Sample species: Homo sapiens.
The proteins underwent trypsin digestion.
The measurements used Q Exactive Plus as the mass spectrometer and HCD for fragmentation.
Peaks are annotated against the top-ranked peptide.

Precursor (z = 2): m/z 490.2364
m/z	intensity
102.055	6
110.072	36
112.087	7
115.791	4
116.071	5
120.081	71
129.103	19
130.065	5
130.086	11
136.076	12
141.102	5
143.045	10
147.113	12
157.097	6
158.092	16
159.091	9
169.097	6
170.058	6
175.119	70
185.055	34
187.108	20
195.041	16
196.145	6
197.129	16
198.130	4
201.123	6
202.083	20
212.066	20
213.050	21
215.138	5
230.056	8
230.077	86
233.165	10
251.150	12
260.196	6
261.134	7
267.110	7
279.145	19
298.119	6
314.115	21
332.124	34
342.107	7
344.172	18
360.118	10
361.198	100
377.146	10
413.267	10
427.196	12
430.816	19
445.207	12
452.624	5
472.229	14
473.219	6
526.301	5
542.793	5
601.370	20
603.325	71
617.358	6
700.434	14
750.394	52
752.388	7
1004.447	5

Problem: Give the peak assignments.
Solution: 175.119 y1 | 361.198 y2 | 603.325 y4 | 750.394 y5 | 230.077 b2 | 377.146 b3 | 158.092 y1-NH3 | 344.172 y2-NH3 | 472.229 y3-H2O | 473.219 y3-NH3 | 212.066 b2-H2O | 213.050 b2-NH3 | 360.118 b3-NH3 | 202.083 a2 | 102.055 imm. E | 112.087 imm. R-NH3 | 120.081 imm. F | 159.091 imm. W

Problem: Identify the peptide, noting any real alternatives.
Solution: DNFLEWR (confidence 0.90)